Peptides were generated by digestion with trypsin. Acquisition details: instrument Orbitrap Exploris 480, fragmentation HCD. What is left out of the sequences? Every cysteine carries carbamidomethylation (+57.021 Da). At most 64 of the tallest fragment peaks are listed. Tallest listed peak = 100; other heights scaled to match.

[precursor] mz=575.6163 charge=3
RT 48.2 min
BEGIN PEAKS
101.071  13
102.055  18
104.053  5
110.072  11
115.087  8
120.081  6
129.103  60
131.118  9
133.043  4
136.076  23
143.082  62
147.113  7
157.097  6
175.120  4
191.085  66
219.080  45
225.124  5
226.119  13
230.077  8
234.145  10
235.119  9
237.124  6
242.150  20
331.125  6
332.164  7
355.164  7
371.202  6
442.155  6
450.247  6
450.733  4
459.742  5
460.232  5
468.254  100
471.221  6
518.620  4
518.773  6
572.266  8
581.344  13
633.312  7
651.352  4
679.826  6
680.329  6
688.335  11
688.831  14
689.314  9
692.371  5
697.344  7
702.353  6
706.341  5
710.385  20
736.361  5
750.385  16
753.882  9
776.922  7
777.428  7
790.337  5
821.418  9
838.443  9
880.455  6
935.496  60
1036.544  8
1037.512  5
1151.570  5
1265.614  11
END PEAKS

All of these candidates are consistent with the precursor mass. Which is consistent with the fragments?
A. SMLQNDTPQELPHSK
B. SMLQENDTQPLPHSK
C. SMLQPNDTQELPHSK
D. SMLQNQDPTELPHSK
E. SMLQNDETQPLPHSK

A, i.e. SMLQNDTPQELPHSK.

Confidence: 99%
Annotated peaks: 101.071: imm. Q; 102.055: imm. E; 104.053: imm. M; 110.072: imm. H; 129.103: y1-H2O; 147.113: y1; 191.085: a2; 219.080: b2; 226.119: y4-NH3 2+; 230.077: ND internal; 234.145: y2; 235.119: PH internal; 242.150: LQ internal; 331.125: NDT internal; 332.164: b3; 355.164: PQE internal; 371.202: y3; 450.247: y4-H2O; 459.742: y8-NH3 2+; 468.254: y4; 471.221: LQND internal; 518.773: y9 2+; 581.344: y5; 633.312: y11 2+; 688.335: y12-H2O 2+; 688.831: y12-NH3 2+; 692.371: y6-H2O; 697.344: y12 2+; 702.353: PQELPH internal; 710.385: y6; 753.882: y13 2+; 790.337: b7; 821.418: y7-NH3; 838.443: y7; 935.496: y8; 1036.544: y9; 1151.570: y10; 1265.614: y11